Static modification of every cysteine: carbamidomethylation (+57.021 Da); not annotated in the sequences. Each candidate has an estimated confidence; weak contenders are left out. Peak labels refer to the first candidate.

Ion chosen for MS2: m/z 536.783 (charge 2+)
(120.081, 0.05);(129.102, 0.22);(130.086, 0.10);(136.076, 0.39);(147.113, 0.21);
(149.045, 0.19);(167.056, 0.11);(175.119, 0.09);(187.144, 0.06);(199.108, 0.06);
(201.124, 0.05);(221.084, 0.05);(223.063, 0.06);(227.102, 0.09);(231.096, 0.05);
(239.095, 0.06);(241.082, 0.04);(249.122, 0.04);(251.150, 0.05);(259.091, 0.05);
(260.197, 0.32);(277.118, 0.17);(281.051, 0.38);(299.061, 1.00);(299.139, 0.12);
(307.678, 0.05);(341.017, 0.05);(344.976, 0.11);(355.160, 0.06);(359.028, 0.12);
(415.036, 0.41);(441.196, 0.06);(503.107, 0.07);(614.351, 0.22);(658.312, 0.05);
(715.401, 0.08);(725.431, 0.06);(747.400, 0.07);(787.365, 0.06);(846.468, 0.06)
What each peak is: 147.11: y1 +K | 260.20: y2 +L | 614.35: y5 +PEQ | 307.68: y5++ | 715.40: y6 +T | 259.09: b2 +EE | 129.10: y1-H2O | 130.09: y1-NH3 | 241.08: b2-H2O | 441.20: b4-H2O | 231.10: a2 | 355.16: internal-PEQ
Hits: {"EEVTPEQLK": "confident, 99%"}
Elemental formula: C46H77N11O18; Matched intensity: 26%; Cleavages seen: 5 of 8; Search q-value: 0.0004; Protein: Probable U3 small nucleolar RNA-associated protein 11 (UTP11, Q9Y3A2); Neutral mass: 1071.551 Da; Order taken from the database: P5-Q7

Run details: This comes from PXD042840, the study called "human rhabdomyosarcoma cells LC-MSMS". Taxonomy: Homo sapiens. The sample: strain: RD cell line; EV-A71 strain H; material: cells; medium: DMEM with 2% FBS; treatment: EV-A71 infection + Pien Tze Huang; dose: 20 µg/mL Pien Tze Huang; MOI 0.01; time: 24 h. The digest was prepared with trypsin. Instrument: Q Exactive HF; fragmentation: HCD.